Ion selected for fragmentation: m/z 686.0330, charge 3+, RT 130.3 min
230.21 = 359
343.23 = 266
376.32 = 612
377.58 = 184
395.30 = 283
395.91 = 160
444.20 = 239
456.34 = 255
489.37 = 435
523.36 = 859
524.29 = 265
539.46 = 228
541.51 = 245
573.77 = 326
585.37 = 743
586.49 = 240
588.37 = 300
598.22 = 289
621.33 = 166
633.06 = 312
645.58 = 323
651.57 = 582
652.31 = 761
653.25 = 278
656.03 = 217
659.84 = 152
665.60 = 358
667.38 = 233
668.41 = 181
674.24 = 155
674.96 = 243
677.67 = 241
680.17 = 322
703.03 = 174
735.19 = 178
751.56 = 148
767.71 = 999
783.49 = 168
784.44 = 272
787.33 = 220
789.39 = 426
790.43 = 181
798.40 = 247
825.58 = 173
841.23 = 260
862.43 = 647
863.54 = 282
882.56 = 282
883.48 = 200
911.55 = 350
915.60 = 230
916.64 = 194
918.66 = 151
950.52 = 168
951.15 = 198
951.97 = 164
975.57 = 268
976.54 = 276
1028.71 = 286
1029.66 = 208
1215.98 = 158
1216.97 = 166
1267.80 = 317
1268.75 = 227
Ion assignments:
376.32: y1
395.30: y4++
523.36: y2
524.29: y2 13C
541.51: y6++
598.22: y7++
652.31: y3
653.25: y3 13C
680.17: precursor-H2O+++
703.03: b9++
767.71: b10++
789.39: y4
790.43: y4 13C
841.23: b11++
862.43: b5
863.54: b5 13C
918.66: y5
975.57: b6
1267.80: b8
1268.75: b8 13C
Potential peptides:
  [TMT6plex]-DIFQEIYEHEFK[TMT6plex]: very strong
PTMs: a TMT 6/10/11-plex tag on the N-terminus and a TMT 6/10/11-plex tag on K12
Bonds covered: 7 of 11
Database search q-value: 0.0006
From protein: Isocitrate dehydrogenase [NADP] (PAPYR_1538, A0ABQ8USP9)
Position in protein: 226-237
Protein's organism: Paratrimastix pyriformis
Measured neutral mass: 2055.077 Da

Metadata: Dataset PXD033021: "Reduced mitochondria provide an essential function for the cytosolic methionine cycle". The sample was sourced from Paratrimastix pyriformis. Sample conditions: material: cells; tmt channels: differential centrifugation subcellular fractions (LOPIT). Enzymatic digestion was performed using trypsin. Run on Orbitrap Fusion, fragmented with CID. Expect fragment mass errors of up to 0.5 m/z.